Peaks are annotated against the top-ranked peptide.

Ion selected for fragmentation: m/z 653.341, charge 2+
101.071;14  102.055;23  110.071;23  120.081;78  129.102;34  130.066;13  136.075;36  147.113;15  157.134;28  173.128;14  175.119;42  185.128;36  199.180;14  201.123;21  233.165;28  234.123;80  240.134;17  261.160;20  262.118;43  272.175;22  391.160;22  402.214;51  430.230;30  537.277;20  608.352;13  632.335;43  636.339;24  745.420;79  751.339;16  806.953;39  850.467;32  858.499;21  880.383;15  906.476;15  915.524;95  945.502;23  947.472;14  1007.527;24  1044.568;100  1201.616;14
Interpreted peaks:
175.12	y1
632.34	y5
745.42	y6
858.50	y7
915.52	y8
1044.57	y9
262.12	b2
391.16	b3
234.12	a2
102.06	immonium E
120.08	immonium F
Ranking:
* NFEGIITNLER - 0.99
PTMs: none | Theoretical neutral mass: 1304.6725 Da | Intensity explained: 48% | Bond coverage: 6 of 10 | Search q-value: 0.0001 | Residues the ladder does not order: N1-F2, T7-E10

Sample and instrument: Protease: trypsin. Mass spectrometer: Orbitrap Exploris 480. Fragmentation method: HCD.